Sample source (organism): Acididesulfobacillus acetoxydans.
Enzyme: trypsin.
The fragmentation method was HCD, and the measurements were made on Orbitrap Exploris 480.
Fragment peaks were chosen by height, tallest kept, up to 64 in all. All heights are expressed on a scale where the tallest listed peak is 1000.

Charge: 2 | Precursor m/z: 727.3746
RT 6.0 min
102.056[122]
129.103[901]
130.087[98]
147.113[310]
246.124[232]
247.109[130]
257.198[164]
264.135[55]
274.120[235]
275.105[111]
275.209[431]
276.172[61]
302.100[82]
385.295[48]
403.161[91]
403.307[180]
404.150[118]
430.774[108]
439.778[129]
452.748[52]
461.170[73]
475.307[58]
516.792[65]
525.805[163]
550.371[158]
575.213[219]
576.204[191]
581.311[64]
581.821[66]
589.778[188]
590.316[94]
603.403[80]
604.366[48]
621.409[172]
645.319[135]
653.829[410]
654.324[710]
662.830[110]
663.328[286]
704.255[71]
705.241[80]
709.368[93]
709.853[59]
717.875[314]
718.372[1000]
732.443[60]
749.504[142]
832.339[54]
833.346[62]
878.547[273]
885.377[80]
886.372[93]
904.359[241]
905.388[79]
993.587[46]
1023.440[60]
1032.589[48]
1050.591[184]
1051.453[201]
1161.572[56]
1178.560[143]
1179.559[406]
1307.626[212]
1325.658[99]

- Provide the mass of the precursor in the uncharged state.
  Neutral mass = 2 × (m/z − 1.00728) = 1452.735 Da.

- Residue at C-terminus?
  Lysine, written K.

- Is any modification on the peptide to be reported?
  Yes. Modification(s): cyclisation to pyroglutamate on the N-terminus.

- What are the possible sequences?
  (pyro)-QYEGDEKAFKKK
Confidence in the match: very high

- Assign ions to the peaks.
  imm E at 102.056, y1-H2O at 129.103, y1-NH3 at 130.087, y1 at 147.113, a2 at 247.109, y2-H2O at 257.198, b2 at 275.105, y2 at 275.209, int. FK at 276.172, int. EGD at 302.100, y3-H2O at 385.295, y3 at 403.307, b3 at 404.150, y7-H2O(2+) at 430.774, y7(2+) at 439.778, b4 at 461.170, int. KAFK at 475.307, y9-H2O(2+) at 516.792, y9(2+) at 525.805, y4 at 550.371, b5 at 576.204, y10-H2O(2+) at 581.311, y10-NH3(2+) at 581.821, y10(2+) at 590.316, y5 at 621.409, b11-H2O(2+) at 645.319, b11(2+) at 654.324, y11-NH3(2+) at 663.328, b6 at 705.241, prec-H2O(2+) at 718.372, y6 at 749.504, b7 at 833.346, y7 at 878.547, b8-H2O at 886.372, b8 at 904.359, y8 at 993.587, y9-H2O at 1032.589, y9 at 1050.591, b9 at 1051.453, b10 at 1179.559, b11 at 1307.626, y11-NH3 at 1325.658

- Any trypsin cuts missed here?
  Yes, 3; the enzyme did not cut after K7, K10 and K11.

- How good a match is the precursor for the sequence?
  We calculate m/z 727.3697, so the error is +6.7 ppm.